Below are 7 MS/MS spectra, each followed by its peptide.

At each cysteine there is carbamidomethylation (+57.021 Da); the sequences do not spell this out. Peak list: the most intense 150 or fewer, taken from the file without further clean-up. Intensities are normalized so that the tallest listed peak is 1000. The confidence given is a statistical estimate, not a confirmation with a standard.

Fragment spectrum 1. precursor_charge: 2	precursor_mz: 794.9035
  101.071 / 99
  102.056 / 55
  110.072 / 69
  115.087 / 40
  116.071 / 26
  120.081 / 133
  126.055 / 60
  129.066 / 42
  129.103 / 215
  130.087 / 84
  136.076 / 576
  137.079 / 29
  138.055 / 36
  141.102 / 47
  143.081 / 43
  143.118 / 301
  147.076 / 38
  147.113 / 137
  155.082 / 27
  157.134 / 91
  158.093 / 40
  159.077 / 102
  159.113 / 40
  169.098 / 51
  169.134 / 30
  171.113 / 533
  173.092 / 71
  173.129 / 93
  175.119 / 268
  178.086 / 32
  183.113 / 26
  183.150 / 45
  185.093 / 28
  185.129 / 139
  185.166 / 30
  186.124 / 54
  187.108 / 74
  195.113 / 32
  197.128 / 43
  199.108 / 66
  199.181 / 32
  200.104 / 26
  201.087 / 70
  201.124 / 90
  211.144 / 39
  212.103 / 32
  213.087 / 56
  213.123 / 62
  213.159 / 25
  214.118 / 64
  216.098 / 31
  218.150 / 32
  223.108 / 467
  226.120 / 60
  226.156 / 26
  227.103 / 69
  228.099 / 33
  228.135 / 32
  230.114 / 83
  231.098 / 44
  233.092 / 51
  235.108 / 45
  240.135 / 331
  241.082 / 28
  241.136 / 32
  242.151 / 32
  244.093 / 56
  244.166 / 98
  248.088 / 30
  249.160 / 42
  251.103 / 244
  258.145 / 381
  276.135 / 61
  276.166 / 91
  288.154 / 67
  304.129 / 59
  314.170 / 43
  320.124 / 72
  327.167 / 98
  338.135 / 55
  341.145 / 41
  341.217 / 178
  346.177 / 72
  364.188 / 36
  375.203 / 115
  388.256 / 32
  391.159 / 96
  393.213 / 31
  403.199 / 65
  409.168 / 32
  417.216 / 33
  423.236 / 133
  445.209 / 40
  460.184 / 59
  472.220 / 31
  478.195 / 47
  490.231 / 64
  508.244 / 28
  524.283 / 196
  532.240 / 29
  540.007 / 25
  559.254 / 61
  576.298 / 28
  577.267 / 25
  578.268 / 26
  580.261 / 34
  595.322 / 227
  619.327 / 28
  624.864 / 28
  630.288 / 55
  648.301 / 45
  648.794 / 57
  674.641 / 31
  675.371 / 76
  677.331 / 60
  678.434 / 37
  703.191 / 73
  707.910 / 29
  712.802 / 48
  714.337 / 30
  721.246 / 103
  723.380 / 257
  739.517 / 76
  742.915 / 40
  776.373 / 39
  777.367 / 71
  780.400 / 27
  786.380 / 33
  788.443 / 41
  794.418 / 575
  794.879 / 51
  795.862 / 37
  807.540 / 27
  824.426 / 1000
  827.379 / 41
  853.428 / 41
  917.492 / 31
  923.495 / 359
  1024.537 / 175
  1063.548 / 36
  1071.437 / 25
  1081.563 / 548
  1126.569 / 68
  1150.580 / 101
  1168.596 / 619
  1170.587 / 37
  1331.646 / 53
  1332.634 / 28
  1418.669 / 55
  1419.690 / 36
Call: VASYSGTVTQATFTR
Estimated probability: 0.99
Mods: none; Mass error: +2.0 ppm; Bond coverage: 13 of 14; Observed mass: 1587.792 Da
Fragment ions: 824.43 y7, 1168.60 y11, 136.08 immonium Y, 1081.56 y10, 171.11 b2, 223.11 int SY-CO, 258.15 b3, 923.50 y8, 240.14 b3-H2O, 143.12 a2, 175.12 y1, 723.38 y6, 251.10 int SY, 595.32 y5, 524.28 y4, 1024.54 y9, 423.24 y3, 120.08 immonium F, 159.08 int AS, 1150.58 y11-H2O, 101.07 immonium Q, 173.13 int TV-CO, 276.17 y2, 201.12 int TV, 230.11 int TQ, 320.12 int SYS-H2O, 173.09 int AT, 403.20 b4-H2O, 490.23 b5-H2O, 338.14 int SYS, 1331.65 y12, 233.09 int SY-H2O, 648.30 b7-H2O, 158.09 y1-NH3, 1063.55 y10-H2O, 786.38 parent-NH3²⁺, 212.10 int TQ-H2O, 241.14 b3-H2O M+1, 137.08 immonium Y M+1, 508.24 b5, 155.08 int AT-H2O, 183.11 int TV-H2O, 200.10 int QA

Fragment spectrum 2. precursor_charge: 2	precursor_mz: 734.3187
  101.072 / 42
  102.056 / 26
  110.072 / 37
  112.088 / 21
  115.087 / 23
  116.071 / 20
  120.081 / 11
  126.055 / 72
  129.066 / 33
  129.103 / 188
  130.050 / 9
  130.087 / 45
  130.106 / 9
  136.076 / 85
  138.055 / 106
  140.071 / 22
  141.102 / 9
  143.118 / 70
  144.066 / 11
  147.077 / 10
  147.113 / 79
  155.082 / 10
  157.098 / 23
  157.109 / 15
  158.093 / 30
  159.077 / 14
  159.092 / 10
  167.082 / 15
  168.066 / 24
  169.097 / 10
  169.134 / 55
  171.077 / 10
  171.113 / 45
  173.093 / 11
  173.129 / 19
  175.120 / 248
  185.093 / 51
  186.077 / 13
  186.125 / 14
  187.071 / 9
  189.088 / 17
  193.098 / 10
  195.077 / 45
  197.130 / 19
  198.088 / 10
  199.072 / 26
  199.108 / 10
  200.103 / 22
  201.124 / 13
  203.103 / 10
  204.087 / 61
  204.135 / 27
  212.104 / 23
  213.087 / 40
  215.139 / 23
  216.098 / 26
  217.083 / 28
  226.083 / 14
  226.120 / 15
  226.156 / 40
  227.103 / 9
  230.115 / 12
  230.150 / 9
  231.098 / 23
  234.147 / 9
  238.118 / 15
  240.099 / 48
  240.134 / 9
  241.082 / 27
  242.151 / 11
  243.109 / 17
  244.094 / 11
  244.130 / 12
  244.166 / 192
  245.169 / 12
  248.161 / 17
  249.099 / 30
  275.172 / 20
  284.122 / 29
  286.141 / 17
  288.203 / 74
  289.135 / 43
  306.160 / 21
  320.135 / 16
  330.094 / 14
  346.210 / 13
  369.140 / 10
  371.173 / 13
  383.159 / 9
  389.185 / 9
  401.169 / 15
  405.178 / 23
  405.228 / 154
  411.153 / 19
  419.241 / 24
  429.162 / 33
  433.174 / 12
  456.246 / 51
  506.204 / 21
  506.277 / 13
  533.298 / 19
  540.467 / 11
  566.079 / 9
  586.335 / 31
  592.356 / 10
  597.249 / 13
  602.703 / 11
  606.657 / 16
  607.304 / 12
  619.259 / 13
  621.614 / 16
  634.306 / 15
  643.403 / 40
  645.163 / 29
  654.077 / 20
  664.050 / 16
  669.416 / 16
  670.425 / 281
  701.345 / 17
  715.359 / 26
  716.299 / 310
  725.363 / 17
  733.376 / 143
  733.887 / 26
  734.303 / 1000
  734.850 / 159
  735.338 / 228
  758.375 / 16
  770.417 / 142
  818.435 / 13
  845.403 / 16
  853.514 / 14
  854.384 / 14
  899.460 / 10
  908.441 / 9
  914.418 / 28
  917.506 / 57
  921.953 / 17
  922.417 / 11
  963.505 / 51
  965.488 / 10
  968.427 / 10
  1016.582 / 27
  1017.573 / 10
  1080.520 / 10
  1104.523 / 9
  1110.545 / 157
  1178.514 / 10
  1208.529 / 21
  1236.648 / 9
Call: EQQNNCSTSLMR
Estimated probability: 0.90
Mods: only the fixed ones; Mass error: -0.9 ppm; Bond coverage: 6 of 11; Observed mass: 1466.623 Da
Fragment ions: 175.12 y1, 240.10 b2-H2O, 289.14 y2-NH3, 101.07 immonium Q, 158.09 y1-NH3, 241.08 b2-NH3, 102.06 a1, 419.24 y3, 306.16 y2, 112.09 immonium R-NH3, 157.11 y1-H2O, 854.38 y7, 597.25 y10-NH3²⁺, 506.28 y4, 230.12 a2, 369.14 b3-NH3, 968.43 y8

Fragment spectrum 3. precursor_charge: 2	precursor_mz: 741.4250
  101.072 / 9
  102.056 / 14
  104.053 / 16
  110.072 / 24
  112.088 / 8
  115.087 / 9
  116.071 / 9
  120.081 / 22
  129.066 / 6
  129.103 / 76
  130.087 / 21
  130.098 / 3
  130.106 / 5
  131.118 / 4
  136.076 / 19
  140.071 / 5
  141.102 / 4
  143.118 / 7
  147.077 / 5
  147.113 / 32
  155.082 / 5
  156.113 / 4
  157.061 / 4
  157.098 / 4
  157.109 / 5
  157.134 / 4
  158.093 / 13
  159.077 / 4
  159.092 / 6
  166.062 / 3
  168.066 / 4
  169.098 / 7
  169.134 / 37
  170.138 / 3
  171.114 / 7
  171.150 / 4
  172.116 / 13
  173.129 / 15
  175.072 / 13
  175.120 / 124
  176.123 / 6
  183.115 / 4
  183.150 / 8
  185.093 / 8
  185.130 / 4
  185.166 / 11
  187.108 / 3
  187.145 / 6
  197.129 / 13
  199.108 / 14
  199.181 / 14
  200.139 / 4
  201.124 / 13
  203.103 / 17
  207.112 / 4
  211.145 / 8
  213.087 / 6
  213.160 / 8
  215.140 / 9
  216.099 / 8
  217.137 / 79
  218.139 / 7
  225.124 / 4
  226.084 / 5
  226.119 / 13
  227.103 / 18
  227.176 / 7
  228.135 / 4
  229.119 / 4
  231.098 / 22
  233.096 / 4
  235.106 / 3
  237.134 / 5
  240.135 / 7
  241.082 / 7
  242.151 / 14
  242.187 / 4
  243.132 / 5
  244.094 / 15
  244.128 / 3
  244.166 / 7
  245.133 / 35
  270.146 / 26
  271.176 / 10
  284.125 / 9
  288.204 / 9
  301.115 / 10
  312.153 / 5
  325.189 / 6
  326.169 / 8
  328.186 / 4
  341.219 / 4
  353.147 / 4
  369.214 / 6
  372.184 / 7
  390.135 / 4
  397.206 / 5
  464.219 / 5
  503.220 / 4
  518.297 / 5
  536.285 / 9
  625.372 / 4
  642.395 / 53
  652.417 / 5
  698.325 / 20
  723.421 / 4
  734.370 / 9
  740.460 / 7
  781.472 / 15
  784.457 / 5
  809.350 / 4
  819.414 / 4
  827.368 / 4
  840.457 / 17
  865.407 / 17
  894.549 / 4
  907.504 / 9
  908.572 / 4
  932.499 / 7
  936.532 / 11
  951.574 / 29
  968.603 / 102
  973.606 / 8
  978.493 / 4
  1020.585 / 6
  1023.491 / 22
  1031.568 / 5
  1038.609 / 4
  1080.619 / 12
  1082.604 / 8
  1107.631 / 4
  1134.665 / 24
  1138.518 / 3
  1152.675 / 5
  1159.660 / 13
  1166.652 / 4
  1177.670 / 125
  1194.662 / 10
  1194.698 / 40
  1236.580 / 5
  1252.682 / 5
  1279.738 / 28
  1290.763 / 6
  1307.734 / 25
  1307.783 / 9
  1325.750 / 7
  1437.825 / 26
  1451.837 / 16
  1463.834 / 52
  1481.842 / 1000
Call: SSLPEGIRPGTVLR
Estimated probability: 0.90
Mods: none; Mass error: -0.5 ppm; Bond coverage: 6 of 13; Observed mass: 1480.835 Da
Fragment ions: 1481.84 parent, 1177.67 y11-NH3, 175.12 y1, 968.60 y9, 642.40 y6, 1194.70 y11, 951.57 y9-NH3, 1279.74 a13, 270.15 b3-H2O, 1307.73 b13, 840.46 b8, 781.47 y7-NH3, 102.06 immonium E, 158.09 y1-NH3, 175.07 b2, 1080.62 y10-NH3, 271.18 y2-NH3, 284.13 int PEG, 288.20 y2, 1307.78 y12, 112.09 immonium R-NH3, 1290.76 y12-NH3, 176.12 y1 M+1, 397.21 int LPEG, 147.08 a2, 157.11 y1-H2O, 625.37 y6-NH3, 157.06 b2-H2O, 894.55 y8-NH3

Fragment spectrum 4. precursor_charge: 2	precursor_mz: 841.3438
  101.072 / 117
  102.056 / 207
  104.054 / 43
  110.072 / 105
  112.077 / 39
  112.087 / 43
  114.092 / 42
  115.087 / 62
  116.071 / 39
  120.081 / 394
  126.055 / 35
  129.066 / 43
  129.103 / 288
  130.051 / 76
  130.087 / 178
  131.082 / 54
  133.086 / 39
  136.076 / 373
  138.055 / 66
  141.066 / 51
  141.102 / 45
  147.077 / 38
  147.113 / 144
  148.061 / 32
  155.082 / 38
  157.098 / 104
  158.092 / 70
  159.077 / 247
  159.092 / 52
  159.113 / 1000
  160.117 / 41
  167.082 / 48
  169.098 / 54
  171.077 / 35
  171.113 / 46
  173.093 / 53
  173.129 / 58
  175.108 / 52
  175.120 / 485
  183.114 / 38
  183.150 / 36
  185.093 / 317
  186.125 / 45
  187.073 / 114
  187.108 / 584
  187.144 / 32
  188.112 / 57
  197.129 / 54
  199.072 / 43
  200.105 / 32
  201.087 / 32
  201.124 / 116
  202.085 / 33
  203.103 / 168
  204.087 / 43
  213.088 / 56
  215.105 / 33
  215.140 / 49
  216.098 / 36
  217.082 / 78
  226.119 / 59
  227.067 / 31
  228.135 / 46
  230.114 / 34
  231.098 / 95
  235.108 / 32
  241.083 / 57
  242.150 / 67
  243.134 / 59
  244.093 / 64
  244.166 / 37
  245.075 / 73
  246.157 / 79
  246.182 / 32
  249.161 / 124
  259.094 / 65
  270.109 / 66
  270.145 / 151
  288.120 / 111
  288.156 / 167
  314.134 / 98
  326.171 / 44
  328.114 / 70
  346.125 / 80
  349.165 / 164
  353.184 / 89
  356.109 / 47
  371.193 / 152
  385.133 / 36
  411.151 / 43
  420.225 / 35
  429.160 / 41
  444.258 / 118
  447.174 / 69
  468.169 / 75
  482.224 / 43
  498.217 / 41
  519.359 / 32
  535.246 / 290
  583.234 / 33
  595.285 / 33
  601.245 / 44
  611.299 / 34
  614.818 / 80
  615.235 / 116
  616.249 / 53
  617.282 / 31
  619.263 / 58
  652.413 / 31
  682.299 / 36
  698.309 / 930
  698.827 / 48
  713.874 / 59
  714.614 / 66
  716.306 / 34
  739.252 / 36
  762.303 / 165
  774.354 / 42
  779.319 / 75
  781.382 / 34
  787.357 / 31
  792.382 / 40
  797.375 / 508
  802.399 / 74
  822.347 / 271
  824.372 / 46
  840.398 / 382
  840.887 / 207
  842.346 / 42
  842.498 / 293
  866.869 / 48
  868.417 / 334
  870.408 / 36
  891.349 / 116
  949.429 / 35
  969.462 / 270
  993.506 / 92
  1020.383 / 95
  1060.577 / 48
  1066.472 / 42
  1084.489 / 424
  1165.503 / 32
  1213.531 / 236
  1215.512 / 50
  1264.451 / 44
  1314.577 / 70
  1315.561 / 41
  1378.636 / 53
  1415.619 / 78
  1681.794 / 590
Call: EEADGNKM(+15.99)EEEEGAK
Estimated probability: 0.90
Mods: oxidation on M8; Mass error: -3.2 ppm; Bond coverage: 6 of 14; Observed mass: 1680.673 Da
Fragment ions: 129.10 y1-H2O, 102.06 a1, 130.09 y1-NH3, 147.11 y1, 201.12 y2-NH3, 891.35 b8, 1020.38 b9, 231.10 a2, 259.09 b2, 619.26 y11²⁺, 241.08 b2-H2O, 104.05 immonium M, 1066.47 y9

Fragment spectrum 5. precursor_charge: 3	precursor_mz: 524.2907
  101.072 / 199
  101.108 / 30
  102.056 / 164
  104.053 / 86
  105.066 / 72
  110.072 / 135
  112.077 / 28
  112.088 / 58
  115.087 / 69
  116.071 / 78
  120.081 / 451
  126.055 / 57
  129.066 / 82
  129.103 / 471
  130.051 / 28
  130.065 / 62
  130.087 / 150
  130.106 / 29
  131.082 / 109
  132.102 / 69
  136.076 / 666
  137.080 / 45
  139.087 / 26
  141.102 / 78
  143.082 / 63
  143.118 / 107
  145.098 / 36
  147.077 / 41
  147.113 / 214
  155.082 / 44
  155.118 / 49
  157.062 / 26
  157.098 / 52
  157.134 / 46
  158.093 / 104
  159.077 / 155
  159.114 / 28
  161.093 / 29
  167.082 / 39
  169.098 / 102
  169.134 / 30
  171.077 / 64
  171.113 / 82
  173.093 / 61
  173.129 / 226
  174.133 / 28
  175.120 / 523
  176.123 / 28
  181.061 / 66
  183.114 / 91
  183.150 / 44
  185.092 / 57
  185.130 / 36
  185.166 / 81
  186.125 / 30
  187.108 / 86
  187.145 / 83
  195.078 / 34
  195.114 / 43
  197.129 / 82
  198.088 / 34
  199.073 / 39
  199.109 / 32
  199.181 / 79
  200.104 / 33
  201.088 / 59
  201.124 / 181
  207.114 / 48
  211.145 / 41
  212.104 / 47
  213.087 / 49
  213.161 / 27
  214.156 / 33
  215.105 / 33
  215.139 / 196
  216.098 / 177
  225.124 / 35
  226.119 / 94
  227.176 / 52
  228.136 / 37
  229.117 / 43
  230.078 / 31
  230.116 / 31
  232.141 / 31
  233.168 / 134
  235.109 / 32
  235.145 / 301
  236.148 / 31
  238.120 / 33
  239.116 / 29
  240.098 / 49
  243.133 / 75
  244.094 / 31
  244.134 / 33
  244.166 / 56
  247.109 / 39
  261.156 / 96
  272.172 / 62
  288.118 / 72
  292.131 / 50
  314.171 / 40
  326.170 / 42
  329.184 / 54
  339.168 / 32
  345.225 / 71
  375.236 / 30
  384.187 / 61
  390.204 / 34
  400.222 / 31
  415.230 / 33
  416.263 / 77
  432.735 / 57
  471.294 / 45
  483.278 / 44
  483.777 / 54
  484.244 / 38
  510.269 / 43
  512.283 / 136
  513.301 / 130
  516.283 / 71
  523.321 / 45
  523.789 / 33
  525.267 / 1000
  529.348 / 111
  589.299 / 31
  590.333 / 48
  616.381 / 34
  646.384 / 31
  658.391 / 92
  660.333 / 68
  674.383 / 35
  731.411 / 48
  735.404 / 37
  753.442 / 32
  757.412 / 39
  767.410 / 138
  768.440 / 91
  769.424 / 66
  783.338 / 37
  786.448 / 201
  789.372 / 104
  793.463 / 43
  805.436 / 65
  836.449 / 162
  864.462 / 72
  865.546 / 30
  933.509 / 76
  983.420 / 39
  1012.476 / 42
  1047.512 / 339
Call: SQLLAPPPPSAPPGNK
Estimated probability: 0.99
Mods: none; Mass error: -0.8 ppm; Bond coverage: 9 of 15; Observed mass: 1569.850 Da
Fragment ions: 129.10 y1-H2O, 147.11 y1, 786.45 b8-H2O, 101.07 immonium Q, 216.10 b2, 130.09 y1-NH3, 767.41 y8, 512.28 y5, 513.30 b5, 131.08 y2²⁺, 261.16 y2, 864.46 y9, 432.74 y9²⁺, 329.18 b3, 199.07 b2-NH3, 198.09 b2-H2O, 415.23 y4, 101.11 immonium K

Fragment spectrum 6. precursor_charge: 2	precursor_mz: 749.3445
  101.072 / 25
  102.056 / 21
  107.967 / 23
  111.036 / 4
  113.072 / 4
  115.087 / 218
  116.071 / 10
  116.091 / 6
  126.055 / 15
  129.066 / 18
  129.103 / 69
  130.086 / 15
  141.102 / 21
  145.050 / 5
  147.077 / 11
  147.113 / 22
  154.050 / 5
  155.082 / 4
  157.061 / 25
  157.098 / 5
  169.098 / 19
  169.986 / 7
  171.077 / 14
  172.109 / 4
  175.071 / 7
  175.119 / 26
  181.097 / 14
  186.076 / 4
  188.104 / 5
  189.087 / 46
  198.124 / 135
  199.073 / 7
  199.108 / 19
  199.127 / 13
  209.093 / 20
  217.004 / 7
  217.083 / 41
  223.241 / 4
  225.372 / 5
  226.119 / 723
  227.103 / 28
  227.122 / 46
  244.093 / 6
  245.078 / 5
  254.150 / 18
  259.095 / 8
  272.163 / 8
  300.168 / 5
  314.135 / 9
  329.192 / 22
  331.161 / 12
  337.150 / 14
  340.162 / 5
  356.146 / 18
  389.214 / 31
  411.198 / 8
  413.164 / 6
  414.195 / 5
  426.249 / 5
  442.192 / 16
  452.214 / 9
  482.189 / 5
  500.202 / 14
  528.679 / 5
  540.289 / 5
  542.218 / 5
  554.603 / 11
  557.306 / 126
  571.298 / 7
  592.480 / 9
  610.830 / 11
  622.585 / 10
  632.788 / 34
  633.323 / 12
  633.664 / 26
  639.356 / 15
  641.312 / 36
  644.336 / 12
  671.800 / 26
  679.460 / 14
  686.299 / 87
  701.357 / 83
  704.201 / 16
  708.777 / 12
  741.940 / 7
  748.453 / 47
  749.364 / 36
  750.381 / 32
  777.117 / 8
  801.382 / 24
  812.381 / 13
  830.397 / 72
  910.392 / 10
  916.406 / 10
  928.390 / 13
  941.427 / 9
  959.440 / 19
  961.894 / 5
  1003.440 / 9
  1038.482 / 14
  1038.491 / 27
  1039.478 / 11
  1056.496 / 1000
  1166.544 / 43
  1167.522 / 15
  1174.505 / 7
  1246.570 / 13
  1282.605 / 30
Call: SEPQPEEGSPAGGQK
Estimated probability: 0.99
Mods: none; Mass error: +0.1 ppm; Bond coverage: 10 of 14; Observed mass: 1496.674 Da
Fragment ions: 1056.50 y11, 226.12 int PQ, 198.12 int PQ-CO, 557.31 y6, 701.36 y8, 830.40 y9, 129.10 y1-H2O, 227.12 int PQ M+1, 189.09 a2, 1166.54 y12-H2O, 217.08 b2, 641.31 y13²⁺, 632.79 y13-NH3²⁺, 389.21 y4, 227.10 int EP, 101.07 immonium Q, 147.11 y1, 141.10 int PA-CO, 102.06 immonium E, 209.09 int EP-H2O, 199.11 int EP-CO, 959.44 y10, 169.10 int PA, 356.15 int PEE, 129.07 int AG, 442.19 b4, 1167.52 y12-NH3, 130.09 y1-NH3, 1038.48 y11-H2O, 500.20 int PEEGS, 199.13 int PQ-CO M+1, 812.38 y9-H2O, 644.34 y7, 1039.48 y11-H2O M+1, 314.14 b3, 452.21 int EPQP, 941.43 y10-H2O, 411.20 int PAGGQ, 199.07 b2-H2O, 413.16 int PEEG

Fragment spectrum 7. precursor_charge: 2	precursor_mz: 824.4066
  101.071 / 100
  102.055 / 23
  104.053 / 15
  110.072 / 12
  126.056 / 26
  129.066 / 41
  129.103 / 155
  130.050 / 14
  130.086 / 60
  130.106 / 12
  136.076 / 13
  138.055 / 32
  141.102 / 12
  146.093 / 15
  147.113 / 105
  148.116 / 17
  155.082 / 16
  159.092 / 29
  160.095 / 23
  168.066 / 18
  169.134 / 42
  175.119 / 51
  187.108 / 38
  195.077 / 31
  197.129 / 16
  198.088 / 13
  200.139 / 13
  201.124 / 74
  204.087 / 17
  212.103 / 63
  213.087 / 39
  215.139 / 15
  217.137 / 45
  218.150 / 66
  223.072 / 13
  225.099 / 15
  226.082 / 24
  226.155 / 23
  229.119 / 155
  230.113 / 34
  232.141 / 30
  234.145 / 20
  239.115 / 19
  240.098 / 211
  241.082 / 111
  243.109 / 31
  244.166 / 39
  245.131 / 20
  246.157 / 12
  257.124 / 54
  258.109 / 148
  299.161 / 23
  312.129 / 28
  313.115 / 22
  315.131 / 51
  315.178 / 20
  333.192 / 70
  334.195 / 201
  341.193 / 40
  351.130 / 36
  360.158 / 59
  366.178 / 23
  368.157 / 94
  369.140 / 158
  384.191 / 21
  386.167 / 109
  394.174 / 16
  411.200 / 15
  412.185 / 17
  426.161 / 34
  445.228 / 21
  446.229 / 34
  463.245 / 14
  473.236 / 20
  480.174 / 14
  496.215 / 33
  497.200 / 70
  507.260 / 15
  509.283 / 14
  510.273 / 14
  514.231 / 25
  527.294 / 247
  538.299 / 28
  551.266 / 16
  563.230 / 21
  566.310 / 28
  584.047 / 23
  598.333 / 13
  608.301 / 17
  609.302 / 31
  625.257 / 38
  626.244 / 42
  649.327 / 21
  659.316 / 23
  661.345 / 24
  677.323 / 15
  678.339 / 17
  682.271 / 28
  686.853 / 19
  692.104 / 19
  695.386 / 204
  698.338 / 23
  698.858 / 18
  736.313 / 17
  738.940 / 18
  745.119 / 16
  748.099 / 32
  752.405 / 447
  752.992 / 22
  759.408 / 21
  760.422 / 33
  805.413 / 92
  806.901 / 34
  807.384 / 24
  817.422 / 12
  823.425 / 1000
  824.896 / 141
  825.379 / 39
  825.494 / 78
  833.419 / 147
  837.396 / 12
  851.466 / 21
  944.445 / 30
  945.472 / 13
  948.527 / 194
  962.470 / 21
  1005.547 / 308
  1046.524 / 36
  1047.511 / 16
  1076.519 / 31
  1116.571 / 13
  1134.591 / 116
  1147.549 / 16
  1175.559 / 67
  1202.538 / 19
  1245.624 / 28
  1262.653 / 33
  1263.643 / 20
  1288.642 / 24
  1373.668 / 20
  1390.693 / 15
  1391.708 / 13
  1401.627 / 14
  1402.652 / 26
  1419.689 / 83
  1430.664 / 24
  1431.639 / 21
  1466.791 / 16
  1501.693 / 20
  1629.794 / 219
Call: VEMLETERGQQEAK
Estimated probability: 0.90
Mods: none; Mass error: +3.2 ppm; Bond coverage: 7 of 13; Observed mass: 1646.799 Da
Fragment ions: 229.12 b2, 129.10 y1-H2O, 147.11 y1, 101.07 immonium Q, 1419.69 y12, 201.12 a2, 1175.56 y10, 218.15 y2, 130.09 y1-NH3, 360.16 b3, 1046.52 y9, 1402.65 y12-NH3, 1430.66 b12, 1288.64 y11, 102.06 immonium E, 473.24 b4, 1501.69 b13, 148.12 y1 M+1, 104.05 immonium M, 945.47 y8, 200.14 y2-H2O, 130.11 y1-H2O M+1

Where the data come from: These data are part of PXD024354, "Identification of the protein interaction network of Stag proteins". Species of origin: Homo sapiens. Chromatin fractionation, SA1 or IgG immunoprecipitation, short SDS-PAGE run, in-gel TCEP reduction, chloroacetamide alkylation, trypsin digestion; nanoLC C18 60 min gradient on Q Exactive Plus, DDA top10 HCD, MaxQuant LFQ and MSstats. The digestion used trypsin. Fragment peaks have been charge-reduced to 1+ wherever their charge could be determined.